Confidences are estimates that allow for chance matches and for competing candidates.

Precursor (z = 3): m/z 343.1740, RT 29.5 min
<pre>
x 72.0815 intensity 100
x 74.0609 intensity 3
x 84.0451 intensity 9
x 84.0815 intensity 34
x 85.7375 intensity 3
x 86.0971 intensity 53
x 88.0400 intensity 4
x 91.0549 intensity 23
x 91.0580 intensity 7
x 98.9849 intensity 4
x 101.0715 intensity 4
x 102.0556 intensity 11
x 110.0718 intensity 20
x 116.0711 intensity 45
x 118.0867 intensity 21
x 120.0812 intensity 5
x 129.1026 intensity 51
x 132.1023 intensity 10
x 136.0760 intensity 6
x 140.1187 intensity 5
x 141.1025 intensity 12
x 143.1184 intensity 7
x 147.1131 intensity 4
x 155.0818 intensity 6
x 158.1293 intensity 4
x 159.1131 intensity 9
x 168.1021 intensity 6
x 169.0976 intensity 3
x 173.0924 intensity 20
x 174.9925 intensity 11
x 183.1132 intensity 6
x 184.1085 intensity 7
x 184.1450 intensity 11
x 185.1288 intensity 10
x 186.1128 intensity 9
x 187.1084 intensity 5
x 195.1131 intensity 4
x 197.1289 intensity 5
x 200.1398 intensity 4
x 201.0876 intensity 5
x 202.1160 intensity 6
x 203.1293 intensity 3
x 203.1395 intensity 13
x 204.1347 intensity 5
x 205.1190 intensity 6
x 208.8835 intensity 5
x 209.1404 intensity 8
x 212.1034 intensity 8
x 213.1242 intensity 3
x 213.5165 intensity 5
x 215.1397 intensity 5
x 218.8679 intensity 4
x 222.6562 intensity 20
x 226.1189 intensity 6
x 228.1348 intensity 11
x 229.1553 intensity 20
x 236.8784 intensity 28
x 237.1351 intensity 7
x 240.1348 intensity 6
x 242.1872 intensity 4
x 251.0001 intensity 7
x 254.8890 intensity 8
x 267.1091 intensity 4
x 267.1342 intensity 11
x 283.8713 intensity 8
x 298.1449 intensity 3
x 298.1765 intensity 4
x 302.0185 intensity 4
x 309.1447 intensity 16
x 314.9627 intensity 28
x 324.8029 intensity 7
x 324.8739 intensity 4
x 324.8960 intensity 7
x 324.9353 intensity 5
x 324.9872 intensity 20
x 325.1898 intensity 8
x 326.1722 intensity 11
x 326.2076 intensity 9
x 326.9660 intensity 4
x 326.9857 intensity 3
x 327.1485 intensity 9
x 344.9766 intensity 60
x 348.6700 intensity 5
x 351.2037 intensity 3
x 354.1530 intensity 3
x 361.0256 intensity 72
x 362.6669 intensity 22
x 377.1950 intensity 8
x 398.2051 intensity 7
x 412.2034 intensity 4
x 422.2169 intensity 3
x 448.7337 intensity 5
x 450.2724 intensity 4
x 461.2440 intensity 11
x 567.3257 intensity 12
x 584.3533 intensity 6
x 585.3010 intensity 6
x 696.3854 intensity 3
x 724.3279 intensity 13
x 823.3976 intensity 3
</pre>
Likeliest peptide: KEHEEAVSV 0.99
Modified residues: none | Molecular formula: C43H70N12O17 | Precursor mass error: +1.9 ppm | Intensity explained: 24% | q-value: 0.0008 | Protein: S-methyl-5'-thioadenosine phosphorylase (MTAP, Q13126) | Residues: 225-233 | Species: Homo sapiens | Precursor neutral mass: 1026.500 Da
Identified fragments:
72.0815: V immonium
84.0451: E-18 immonium
84.0815: K-17 immonium
102.0556: E immonium
110.0718: H immonium
118.0867: y1
187.1084: y2-18
205.1190: y2
240.1348: b2-18
327.1485: b5(2+)
354.1530: b6-17(2+)
362.6669: b6(2+)
377.1950: b3-18
412.2034: b7(2+)
724.3279: b6
823.3976: b7

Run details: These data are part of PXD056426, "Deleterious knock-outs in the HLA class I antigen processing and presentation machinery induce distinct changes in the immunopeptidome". Biological source: Homo sapiens. The sample: strain: HAP1; material: cultured cells; extract: HLA class I immunopeptides (W6/32 immunoprecipitation). Enzyme: none (no digestion step). Note that the data were acquired on Q Exactive HF with HCD fragmentation.